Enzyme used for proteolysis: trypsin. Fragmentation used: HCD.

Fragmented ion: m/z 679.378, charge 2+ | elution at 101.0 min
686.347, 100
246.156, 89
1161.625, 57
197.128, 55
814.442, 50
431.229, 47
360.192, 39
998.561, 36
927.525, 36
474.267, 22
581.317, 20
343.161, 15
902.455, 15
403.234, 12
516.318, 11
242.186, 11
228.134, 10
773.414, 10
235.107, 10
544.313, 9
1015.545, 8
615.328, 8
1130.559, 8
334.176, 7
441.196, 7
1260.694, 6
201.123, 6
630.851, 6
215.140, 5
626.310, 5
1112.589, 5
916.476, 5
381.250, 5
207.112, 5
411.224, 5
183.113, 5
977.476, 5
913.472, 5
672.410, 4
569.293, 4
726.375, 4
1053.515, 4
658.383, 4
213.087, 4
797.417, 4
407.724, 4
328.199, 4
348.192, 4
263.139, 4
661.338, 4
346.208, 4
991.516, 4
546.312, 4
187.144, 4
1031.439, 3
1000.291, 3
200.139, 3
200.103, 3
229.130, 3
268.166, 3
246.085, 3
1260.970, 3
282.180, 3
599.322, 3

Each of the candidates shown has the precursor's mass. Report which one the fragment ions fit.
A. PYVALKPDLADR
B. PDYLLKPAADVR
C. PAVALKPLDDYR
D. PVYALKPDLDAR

Answer: D
b and y ions with a match: 12 for A, 3 for B, 3 for C and 17 for D.

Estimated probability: 0.99
Ion assignments:
| m/z | ion |
|---|---|
| 246.156 | y2 |
| 474.267 | y4 |
| 686.347 | y6 |
| 814.442 | y7 |
| 407.724 | y7++ |
| 927.525 | y8 |
| 998.561 | y9 |
| 1161.625 | y10 |
| 581.317 | y10++ |
| 1260.694 | y11 |
| 630.851 | y11++ |
| 197.128 | b2 |
| 360.192 | b3 |
| 431.229 | b4 |
| 544.313 | b5 |
| 672.410 | b6 |
| 1112.589 | b10 |
| 229.130 | y2-NH3 |
| 797.417 | y7-NH3 |
| 403.234 | a4 |
| 516.318 | a5 |
| 207.112 | int YA-CO |
| 213.087 | int PD |
| 235.107 | int YA |
| 242.186 | int LK |
| 263.139 | int VY |
| 334.176 | int VYA |
| 348.192 | int YAL |
| 441.196 | int PDLD |